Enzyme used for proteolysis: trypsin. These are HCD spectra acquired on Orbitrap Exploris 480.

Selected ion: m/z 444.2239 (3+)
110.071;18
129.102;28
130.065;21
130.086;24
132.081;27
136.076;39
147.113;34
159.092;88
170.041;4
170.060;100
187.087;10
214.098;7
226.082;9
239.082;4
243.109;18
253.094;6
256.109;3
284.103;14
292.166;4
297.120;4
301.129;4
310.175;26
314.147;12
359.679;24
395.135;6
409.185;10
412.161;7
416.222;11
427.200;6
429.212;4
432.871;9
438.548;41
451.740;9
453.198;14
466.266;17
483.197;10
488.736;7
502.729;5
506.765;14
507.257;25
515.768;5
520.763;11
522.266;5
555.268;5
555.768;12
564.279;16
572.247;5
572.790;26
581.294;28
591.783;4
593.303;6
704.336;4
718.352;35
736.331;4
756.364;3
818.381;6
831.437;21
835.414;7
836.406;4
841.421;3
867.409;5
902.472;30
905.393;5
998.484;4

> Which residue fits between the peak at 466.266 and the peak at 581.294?
The gap equals 115.028 and corresponds to aspartate (D), which has a residue mass of 115.027.

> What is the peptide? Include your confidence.
#1 WNQALHDGVYK	high, 99%

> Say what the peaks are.
- immonium W, 159.092
- parent-NH3³⁺, 438.548
- immonium Y, 136.076
- y6, 718.352
- y1, 147.113
- y8, 902.472
- y1-H2O, 129.102
- y5, 581.294
- y10²⁺, 572.790
- y2, 310.175
- y9-NH3²⁺, 507.257
- y6²⁺, 359.679
- y1-NH3, 130.086
- y7, 831.437
- immonium H, 110.071
- int NQ, 243.109
- y4, 466.266
- y10-NH3²⁺, 564.279
- y9-H2O²⁺, 506.765
- b2-NH3, 284.103
- b8-NH3²⁺, 453.198
- int NQA, 314.147
- y7²⁺, 416.222
- b4-NH3, 483.197
- int HDGV, 409.185
- y8²⁺, 451.740
- b3-NH3, 412.161
- int HD, 253.094
- y9²⁺, 515.768
- b8-NH3, 905.393
- b9-NH3²⁺, 502.729
- y2-H2O, 292.166
- b2, 301.129

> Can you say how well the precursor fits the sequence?
Since the calculated m/z is 444.2228, the error works out to +2.5 ppm.